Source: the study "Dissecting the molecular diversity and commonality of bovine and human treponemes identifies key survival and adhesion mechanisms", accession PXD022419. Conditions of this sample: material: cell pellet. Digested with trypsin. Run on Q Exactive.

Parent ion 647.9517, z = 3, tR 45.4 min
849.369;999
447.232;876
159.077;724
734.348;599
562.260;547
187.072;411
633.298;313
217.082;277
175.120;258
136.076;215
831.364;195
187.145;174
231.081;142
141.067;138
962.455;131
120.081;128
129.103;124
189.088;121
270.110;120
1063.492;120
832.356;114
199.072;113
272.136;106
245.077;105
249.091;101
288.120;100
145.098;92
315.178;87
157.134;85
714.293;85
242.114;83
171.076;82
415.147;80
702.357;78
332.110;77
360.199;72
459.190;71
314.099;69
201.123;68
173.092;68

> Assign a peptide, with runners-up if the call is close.
DATDESIM(ox)TLDTADSANR (near certain)

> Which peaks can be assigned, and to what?
| m/z | ion |
|---|---|
| 849.37 | y8 |
| 447.23 | y4 |
| 159.08 | a2 |
| 734.35 | y7 |
| 562.26 | y5 |
| 187.07 | b2 |
| 633.30 | y6 |
| 217.08 | internal-TD |
| 175.12 | y1 |
| 831.36 | y8-H2O |
| 231.08 | internal-M(ox)T-H2O |
| 962.46 | y9 |
| 189.09 | internal-TD-CO |
| 270.11 | b3-H2O |
| 1063.49 | y10 |
| 199.07 | internal-TD-H2O |
| 272.14 | y2-NH3 |
| 245.08 | internal-DE |
| 249.09 | internal-M(ox)T |
| 288.12 | b3 |
| 145.10 | internal-AT-CO |
| 714.29 | b7-H2O |
| 332.11 | internal-DES |
| 360.20 | y3 |
| 314.10 | internal-DES-H2O |
| 201.12 | internal-SI |
| 173.09 | internal-AT |